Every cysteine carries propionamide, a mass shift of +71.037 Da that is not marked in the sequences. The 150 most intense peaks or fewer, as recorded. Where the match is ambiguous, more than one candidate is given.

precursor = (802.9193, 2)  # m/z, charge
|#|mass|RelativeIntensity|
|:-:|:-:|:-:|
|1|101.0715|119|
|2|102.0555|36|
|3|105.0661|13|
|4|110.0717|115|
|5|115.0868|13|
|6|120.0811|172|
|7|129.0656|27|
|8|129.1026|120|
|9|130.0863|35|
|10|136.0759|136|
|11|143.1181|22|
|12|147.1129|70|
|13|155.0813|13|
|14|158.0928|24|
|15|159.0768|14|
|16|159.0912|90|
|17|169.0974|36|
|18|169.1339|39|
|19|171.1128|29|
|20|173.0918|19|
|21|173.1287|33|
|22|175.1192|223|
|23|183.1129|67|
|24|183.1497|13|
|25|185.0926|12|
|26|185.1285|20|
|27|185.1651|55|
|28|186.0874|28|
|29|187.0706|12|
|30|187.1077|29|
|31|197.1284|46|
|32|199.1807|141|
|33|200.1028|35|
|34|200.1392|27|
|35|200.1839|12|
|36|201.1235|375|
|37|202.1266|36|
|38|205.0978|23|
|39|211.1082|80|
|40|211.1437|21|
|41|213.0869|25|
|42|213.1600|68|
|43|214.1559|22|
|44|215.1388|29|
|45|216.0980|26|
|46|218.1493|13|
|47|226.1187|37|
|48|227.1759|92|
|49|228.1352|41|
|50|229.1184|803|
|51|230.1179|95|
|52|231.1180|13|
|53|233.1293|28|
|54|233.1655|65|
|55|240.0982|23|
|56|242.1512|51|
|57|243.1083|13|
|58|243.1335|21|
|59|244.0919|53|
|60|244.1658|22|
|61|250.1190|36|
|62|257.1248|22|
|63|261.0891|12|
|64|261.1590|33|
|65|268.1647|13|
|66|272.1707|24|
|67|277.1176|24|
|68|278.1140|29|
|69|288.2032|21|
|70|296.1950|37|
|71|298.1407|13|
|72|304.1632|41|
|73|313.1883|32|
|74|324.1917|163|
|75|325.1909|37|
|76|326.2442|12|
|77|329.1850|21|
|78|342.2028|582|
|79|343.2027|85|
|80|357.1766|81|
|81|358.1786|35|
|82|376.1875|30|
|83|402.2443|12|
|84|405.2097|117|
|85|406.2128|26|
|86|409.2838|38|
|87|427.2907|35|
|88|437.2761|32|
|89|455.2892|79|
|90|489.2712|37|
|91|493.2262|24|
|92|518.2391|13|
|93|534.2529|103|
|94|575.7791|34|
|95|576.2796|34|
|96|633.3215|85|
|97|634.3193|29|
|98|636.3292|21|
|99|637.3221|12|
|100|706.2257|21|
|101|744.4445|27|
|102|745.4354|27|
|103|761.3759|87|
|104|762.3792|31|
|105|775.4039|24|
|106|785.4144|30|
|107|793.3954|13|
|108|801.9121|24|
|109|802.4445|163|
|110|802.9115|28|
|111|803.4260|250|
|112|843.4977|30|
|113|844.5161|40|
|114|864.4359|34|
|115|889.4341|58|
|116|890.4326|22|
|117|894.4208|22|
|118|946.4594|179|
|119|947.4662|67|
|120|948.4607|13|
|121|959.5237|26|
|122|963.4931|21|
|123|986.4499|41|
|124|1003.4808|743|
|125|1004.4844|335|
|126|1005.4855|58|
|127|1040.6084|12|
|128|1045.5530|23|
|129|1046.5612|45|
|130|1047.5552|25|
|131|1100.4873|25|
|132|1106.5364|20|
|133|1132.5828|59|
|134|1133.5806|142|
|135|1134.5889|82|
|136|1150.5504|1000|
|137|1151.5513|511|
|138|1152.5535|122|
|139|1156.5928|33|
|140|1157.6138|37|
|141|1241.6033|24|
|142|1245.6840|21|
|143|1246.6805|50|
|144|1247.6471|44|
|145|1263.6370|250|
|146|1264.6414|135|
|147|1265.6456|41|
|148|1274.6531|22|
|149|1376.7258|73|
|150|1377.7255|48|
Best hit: EVLIFGGQQVETER
Estimated confidence: 99%
Close rivals: none close
Calculated mass: 1603.8206 Da; Error: +2.2 ppm; Explained intensity: 69%; Measured neutral mass: 1603.824 Da; Stretches of unproven order: E1-V2
Peak identities:
* 101.0715 = imm Q
* 102.0555 = a1+
* 120.0811 = imm F
* 158.0928 = y1-NH3+
* 175.1192 = y1+
* 185.1651 = internal-VL-CO
* 186.0874 = internal-GQ
* 199.1807 = internal-LI-CO
* 200.1392 = internal-QV-CO
* 200.1839 = internal-LI-CO isotope
* 201.1235 = a2+
* 202.1266 = a2+ isotope
* 205.0978 = internal-FG
* 211.1082 = b2-H2O+
* 213.1600 = internal-VL
* 227.1759 = internal-LI
* 228.1352 = internal-QV
* 229.1184 = b2+
* 233.1655 = internal-IF-CO
* 243.1083 = internal-GGQ
* 257.1248 = internal-QQ
* 261.1590 = internal-IF
* 304.1632 = y2+
* 324.1917 = b3-H2O+
* 326.2442 = internal-VLI
* 342.2028 = b3+
* 343.2027 = b3+ isotope
* 357.1766 = internal-QVE
* 358.1786 = internal-QVE isotope
* 405.2097 = y3+
* 406.2128 = y3+ isotope
* 427.2907 = a4+
* 437.2761 = b4-H2O+
* 455.2892 = b4+
* 534.2529 = y4+
* 575.7791 = y10++
* 576.2796 = y10++ isotope
* 633.3215 = y5+
* 634.3193 = y5+ isotope
* 761.3759 = y6+
* 762.3792 = y6+ isotope
* 889.4341 = y7+
* 890.4326 = y7+ isotope
* 946.4594 = y8+
* 947.4662 = y8+ isotope
* 986.4499 = y9-NH3+
* 1003.4808 = y9+
* 1004.4844 = y9+ isotope
* 1005.4855 = y9+ 2nd isotope
* 1150.5504 = y10+
* 1151.5513 = y10+ isotope
* 1152.5535 = y10+ 2nd isotope
* 1263.6370 = y11+
* 1264.6414 = y11+ isotope
* 1265.6456 = y11+ 2nd isotope
* 1376.7258 = y12+
* 1377.7255 = y12+ isotope

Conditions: The peptides result from digestion with trypsin. MS/MS acquired on Q Exactive.